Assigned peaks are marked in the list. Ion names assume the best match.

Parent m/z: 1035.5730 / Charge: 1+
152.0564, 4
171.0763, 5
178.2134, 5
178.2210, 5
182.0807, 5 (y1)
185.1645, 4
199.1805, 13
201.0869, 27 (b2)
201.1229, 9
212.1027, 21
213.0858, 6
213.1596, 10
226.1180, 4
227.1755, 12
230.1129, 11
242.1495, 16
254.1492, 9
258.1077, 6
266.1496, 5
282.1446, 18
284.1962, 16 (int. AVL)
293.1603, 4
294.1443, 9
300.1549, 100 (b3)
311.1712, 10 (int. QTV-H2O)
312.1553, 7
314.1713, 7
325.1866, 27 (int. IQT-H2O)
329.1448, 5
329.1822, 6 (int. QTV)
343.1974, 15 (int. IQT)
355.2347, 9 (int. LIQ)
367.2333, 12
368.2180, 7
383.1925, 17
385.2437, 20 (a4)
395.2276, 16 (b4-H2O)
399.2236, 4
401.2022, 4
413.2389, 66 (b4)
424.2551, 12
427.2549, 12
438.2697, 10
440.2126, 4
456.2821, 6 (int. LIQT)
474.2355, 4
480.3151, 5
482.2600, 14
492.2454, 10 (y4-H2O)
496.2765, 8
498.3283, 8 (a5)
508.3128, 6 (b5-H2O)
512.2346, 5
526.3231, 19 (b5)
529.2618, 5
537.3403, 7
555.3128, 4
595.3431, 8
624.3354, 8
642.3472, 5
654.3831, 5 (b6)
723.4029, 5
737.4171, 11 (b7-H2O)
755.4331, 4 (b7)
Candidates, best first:
1) EAVLIQTVY | secure
PTMs: none | Precursor error: +0.9 ppm | Matched intensity: 52% | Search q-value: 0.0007 | Protein: Basement membrane-specific heparan sulfate proteoglycan core protein (HSPG2, P98160) | Residues: 690-698 | Observed mass: 1034.566 Da | Residues the ladder does not order: E1-A2

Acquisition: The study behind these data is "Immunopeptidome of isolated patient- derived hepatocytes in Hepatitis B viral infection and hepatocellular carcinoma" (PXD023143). Species: Homo sapiens. Conditions of this sample: extract: HLA-I bound peptides (immunoprecipitation). The analysis was done without digesting the sample with a protease. Spectra from Orbitrap Fusion Lumos, fragmentation method HCD.